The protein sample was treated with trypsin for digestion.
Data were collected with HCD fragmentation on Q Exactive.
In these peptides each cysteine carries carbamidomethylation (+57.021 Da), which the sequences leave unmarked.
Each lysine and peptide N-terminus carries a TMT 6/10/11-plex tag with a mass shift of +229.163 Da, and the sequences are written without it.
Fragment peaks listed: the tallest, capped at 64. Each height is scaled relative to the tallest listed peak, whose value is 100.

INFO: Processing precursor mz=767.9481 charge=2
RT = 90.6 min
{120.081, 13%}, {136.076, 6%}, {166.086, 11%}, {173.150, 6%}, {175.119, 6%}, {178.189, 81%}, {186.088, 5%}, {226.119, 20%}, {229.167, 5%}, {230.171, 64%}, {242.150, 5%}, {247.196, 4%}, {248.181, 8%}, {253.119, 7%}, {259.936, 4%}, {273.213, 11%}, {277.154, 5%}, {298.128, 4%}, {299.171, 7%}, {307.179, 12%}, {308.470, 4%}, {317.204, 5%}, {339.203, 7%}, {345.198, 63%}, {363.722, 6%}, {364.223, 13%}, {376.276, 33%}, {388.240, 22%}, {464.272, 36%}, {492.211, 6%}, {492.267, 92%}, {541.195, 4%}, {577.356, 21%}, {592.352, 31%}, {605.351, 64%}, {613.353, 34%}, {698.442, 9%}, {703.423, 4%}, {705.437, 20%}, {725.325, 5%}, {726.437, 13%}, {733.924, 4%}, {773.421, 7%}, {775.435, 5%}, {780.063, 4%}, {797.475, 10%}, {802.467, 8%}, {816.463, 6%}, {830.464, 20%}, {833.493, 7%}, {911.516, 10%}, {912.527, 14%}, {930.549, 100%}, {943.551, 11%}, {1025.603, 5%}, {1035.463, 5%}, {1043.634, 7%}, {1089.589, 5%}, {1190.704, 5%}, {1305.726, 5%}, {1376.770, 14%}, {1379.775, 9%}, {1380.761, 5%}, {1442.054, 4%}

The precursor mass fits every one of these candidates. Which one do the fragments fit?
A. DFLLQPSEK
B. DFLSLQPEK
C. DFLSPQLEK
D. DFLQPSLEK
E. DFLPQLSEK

E

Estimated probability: 99%
Fragment ions:
mz,ion
120.081,imm(F)
226.119,internal PQ
230.171,intact tag
242.150,internal QL
317.204,a1
339.203,internal LPQ
345.198,b1
376.276,y1
464.272,a2
492.267,b2
577.356,a3
592.352,y3
605.351,b3
705.437,y4
802.467,a5
816.463,y5-NH3
830.464,b5
833.493,y5
930.549,y6
943.551,b6
1043.634,y7
1190.704,y8